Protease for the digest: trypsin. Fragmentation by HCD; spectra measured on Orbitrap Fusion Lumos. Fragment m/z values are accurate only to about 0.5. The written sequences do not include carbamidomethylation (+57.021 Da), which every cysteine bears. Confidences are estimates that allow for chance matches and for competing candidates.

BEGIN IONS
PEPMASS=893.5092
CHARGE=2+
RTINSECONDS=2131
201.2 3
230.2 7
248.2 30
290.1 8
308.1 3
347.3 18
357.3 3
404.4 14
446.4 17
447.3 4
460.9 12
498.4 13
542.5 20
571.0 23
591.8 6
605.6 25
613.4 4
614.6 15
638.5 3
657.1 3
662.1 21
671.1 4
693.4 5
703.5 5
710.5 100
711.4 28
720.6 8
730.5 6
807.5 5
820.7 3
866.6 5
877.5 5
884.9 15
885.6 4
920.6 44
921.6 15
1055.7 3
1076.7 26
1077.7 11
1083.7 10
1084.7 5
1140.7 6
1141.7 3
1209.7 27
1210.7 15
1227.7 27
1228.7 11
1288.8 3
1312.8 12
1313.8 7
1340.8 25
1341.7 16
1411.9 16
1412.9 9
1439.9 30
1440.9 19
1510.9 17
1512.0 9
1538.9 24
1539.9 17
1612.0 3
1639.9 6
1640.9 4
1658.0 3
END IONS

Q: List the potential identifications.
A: REVLPDPIYGSIVVTK
Match confidence: 99%

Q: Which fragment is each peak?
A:
230.2 → y2-H2O
248.2 → y2
347.3 → y3
357.3 → a3
446.4 → y4
447.3 → y4 iso1
460.9 → b8 2+
498.4 → b4
542.5 → b9 2+ or y5-NH3
571.0 → b10 2+
614.6 → b11 2+
693.4 → b6-NH3
703.5 → y7
710.5 → b6
711.4 → b6 iso1
720.6 → b13 2+
807.5 → b7
820.7 → b15 2+
866.6 → y8
884.9 → precursor-H2O 2+
920.6 → b8
921.6 → b8 iso1
1055.7 → a9
1076.7 → y10
1077.7 → y10 iso1
1083.7 → b9
1084.7 → b9 iso1
1140.7 → b10
1141.7 → b10 iso1
1209.7 → b11-H2O
1227.7 → b11
1228.7 → b11 iso1
1288.8 → y12
1312.8 → a12
1340.8 → b12
1341.7 → b12 iso1
1411.9 → a13
1439.9 → b13
1440.9 → b13 iso1
1510.9 → a14
1538.9 → b14
1539.9 → b14 iso1
1639.9 → b15
1640.9 → b15 iso1

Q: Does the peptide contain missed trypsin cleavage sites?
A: 1 in total, after R1.

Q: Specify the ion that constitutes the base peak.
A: m/z 710.5 is identified as b6, representing the first 6 residues (REVLPD), charge 1+.

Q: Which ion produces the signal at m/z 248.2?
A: The m/z 248.2 peak is y2, meaning the last 2 residues (TK), charge 1+.

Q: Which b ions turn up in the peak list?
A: b4, b6, b7, b8, b9, b10, b11, b12, b13, b14 and b15.